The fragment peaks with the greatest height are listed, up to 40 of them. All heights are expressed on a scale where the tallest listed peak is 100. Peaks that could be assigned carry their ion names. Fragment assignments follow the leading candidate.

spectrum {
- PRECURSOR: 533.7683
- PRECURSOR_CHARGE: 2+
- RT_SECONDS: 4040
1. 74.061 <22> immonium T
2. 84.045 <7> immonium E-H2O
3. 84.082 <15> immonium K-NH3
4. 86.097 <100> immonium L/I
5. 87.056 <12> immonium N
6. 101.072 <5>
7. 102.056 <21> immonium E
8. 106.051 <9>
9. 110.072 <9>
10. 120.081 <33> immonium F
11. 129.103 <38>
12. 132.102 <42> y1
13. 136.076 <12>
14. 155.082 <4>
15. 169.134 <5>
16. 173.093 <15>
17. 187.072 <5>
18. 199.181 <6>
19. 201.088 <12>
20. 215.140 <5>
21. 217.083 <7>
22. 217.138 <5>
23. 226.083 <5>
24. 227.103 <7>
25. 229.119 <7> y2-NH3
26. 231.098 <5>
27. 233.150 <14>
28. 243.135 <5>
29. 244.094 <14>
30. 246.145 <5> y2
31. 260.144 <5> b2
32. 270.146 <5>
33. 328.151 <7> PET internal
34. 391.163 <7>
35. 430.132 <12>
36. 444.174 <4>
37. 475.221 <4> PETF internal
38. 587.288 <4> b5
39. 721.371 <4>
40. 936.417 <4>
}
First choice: KMPETFSNL (0.99)
Calculated mass: 1065.5165 Da; Mass error: +5.2 ppm; Explained intensity: 56%; From protein: NEDD4 family-interacting protein 1 (NDFIP1, Q9BT67); Organism: Homo sapiens

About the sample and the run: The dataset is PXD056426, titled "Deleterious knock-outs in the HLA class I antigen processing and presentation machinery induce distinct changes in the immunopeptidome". Taxon: Homo sapiens. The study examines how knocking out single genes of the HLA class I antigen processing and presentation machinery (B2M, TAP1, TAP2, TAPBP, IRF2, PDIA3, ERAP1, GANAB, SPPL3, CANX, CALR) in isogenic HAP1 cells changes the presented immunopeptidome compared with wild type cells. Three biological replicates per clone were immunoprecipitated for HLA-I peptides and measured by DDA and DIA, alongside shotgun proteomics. Conditions of this sample: strain: HAP1; material: cultured cells; extract: HLA class I immunopeptides (W6/32 immunoprecipitation). No protease digestion was performed before the peptides were measured. Spectra were acquired by HCD fragmentation; the instrument was Q Exactive HF.